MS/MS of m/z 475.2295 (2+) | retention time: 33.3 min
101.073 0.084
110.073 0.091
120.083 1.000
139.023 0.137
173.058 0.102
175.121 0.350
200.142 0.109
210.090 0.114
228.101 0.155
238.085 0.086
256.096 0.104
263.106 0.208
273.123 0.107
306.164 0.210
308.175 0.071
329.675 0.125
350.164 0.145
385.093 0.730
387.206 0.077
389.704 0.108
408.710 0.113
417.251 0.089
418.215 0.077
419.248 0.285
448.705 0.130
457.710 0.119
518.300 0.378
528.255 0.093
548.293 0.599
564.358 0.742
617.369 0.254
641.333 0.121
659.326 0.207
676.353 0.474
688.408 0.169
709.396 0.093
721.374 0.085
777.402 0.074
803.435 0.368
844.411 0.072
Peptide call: DGTQELMR
Est. probability: 0.99
Modified residues: none
Molecular formula: C37H64N12O15S
Precursor error: +11.5 ppm
Explained intensity: 32%
Bond coverage: 6 of 7
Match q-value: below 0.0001
From protein: GTPase Obg (obgE, A0ABS7V2V3)
Taxon: Leuconostoc gelidum
Observed mass: 948.444 Da
Fragment annotation: 101.073 imm Q | 173.058 b2 | 175.121 y1 | 256.096 b3-H2O | 306.164 y2 | 329.675 y5-H2O++ | 408.710 y7-H2O++ | 419.248 y3 | 548.293 y4 | 659.326 y5-NH3 | 676.353 y5 | 777.402 y6

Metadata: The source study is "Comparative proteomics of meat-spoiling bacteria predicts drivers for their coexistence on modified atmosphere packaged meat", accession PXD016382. Sample conditions: material: bacterial cells; medium: meat simulation medium; time: exponential growth phase. Cleaved with trypsin. Precursors were fragmented using HCD; instrument: Q Exactive HF-X.